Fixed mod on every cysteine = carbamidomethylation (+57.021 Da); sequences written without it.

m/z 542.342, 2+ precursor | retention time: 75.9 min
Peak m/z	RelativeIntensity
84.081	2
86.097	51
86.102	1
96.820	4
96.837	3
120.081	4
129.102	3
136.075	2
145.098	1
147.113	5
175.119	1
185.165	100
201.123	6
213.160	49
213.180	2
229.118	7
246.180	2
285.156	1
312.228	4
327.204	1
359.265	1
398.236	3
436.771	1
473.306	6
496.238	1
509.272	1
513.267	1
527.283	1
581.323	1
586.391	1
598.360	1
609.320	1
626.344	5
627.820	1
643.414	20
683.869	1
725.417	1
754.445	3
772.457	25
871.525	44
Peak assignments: y(1) +K 147.113; y(2) +V 246.180; y(3) +L 359.265; y(4) +N 473.306; y(5) +I 586.391; y(6) +G 643.414; y(7) +E 772.457; y(8) +V 871.525; b(2) +VI 213.160; b(3) +V 312.228; b(7) 725.417; y(1)-H2O 129.102; y(7)-H2O 754.445; a(2) 185.165; int(VE-CO) 201.123; int(VE) 229.118; int(GIN) 285.156; int(NLV) 327.204; immonium K-NH3 84.081; immonium L/I 86.097
Top hit: VIVEGINLVK
Probability: 0.99
Chemical formula: C50H90N12O14; Cleavages seen: 8 of 9; Source protein: Large ribosomal subunit protein uL24 (rplX, P60625); Protein positions: 34-43; Taxon: Escherichia coli; Order taken from the database: V1-I2

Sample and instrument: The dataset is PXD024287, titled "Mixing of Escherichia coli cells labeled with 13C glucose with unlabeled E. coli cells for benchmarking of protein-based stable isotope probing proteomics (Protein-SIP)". Species sampled: Escherichia coli. Benchmark for protein-based stable isotope probing (Protein-SIP) algorithms. Escherichia coli was grown to near-complete labeling on M9 glucose in which 1% or 10% of the glucose was single-carbon (13C2) or fully labeled (13C1-6) 13C glucose, in triplicate cultures. Labeled cells were then mixed with unlabeled cells at fixed ratios (50% to 99% unlabeled) to test quantification of partial labeling. SDT lysis at 95 °C, FASP tryptic digestion; 400 ng peptides on a C18 precolumn and 50 cm PepMap C18 EASY-Spray column, 140 min gradient, Q Exactive Plus, MS1 resolution 70,000. Recorded for this sample: strain: K-12; material: cell pellet; medium: M9 minimal medium with glucose. For digestion, trypsin was used. Instrument: Q Exactive Plus; fragmentation: HCD.